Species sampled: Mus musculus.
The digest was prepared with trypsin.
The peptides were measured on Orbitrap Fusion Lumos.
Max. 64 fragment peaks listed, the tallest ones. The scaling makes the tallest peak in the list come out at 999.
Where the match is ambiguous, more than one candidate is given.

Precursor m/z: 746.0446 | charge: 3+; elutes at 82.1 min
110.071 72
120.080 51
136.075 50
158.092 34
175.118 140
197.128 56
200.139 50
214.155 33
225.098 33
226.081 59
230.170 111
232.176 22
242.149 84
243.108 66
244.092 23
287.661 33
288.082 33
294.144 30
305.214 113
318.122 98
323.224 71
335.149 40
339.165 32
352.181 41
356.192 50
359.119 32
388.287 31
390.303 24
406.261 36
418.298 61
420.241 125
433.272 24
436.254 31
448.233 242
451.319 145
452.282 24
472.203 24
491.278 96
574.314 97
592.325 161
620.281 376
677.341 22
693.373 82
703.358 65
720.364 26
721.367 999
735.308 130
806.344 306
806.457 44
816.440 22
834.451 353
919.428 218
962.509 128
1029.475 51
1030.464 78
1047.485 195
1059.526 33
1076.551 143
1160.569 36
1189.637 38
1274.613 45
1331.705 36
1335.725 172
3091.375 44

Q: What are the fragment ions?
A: y1-17 158.092, y1 175.118, int. IQ-28 214.155, int. IQ 242.149, int. QN 243.108, int. ADG 244.092, int. DGD 288.082, cleaved tag 305.214, y2-17 318.122, y2 335.149, int. IQN 356.192, int. ADGD 359.119, b1 420.241, y3 448.233, b2 491.278, b3-18 574.314, b3 592.325, y5 620.281, a4 693.373, b4-18 703.358, b4 721.367, y6 735.308, y7 806.344, a5 806.457, b5-18 816.440, b5 834.451, y8 919.428, b6 962.509, y9-18 1029.475, y9-17 1030.464, y9 1047.485, b7-17 1059.526, b7 1076.551, y10 1160.569, b8 1189.637, y11 1274.613

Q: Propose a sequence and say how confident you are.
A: [TMTpro]-DATEIQNIQIADGDIC[Carbamidomethyl]R (confidence 99%)

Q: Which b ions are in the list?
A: b1, b2, b3, b4, b5, b6, b7 and b8.

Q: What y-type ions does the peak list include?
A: y1, y2, y3, y5, y6, y7, y8, y9, y10 and y11.